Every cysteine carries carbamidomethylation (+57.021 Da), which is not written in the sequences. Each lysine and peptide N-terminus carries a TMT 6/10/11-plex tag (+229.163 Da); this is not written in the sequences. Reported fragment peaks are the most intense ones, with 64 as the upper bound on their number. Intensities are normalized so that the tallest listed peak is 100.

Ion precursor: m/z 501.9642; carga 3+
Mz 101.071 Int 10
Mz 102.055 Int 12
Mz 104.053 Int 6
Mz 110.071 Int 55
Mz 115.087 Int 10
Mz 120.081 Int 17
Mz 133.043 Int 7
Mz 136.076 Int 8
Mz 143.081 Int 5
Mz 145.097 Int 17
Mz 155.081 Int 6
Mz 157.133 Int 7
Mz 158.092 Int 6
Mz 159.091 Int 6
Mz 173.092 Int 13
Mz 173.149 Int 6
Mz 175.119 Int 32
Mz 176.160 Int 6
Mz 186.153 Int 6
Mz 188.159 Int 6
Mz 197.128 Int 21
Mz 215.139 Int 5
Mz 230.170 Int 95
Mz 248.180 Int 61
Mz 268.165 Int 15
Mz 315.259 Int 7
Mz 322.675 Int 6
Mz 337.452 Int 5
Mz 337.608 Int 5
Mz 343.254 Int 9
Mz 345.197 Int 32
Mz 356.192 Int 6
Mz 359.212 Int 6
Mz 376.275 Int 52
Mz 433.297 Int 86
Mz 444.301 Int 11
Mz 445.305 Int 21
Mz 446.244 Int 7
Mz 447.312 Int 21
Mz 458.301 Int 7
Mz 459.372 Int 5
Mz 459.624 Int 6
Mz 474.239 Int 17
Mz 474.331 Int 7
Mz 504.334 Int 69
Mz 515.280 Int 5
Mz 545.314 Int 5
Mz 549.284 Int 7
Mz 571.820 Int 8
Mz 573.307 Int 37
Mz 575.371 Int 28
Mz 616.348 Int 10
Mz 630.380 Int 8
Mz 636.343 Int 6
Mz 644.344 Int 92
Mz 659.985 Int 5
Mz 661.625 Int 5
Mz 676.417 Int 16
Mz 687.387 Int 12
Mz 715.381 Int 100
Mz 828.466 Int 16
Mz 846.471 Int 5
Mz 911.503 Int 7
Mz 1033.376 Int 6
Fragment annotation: y1+ 376.275, y2+ 433.297, y3+ 504.334, y4+ 575.371, y5+ 676.417, b1+ 345.197, b2+ 474.239, b3+ 573.307, b4+ 644.344, b5+ 715.381, b6+ 828.466, b7-H2O+ 911.503, a2+ 446.244, a3+ 545.314, a4+ 616.348, a5+ 687.387, AA-CO internal 115.087, AA internal 143.081, TA-CO internal 145.097, TA-H2O internal 155.081, TA internal 173.092, LT-H2O internal 197.128, LT internal 215.139, imm E 102.055, whole tag 230.170
Leading candidate: N[Deamidated]EVAALTAAGK
Est. probability: 99%
Chemical formula: C60[13C]8H116N14[15N]2O21; Precursor error: -0.2 ppm; Explained intensity: 64%; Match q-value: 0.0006; From protein: ATP synthase F(1) complex subunit gamma, mitochondrial (Atp5f1c, Q91VR2); Location: 116-126; Protein's organism: Mus musculus; Observed mass: 1502.871 Da; Residues whose order the peaks leave open: none

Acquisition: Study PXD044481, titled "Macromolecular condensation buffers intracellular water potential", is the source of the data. The sample was sourced from Mus musculus. Sample details: material: primary lung fibroblasts; tmt channels: control, hypoosmotic, hyperosmotic, low temperature, high temperature (duplicates) mixed in one run. Enzymatic digestion was performed using trypsin. Fragmentation: HCD; instrument: Q Exactive.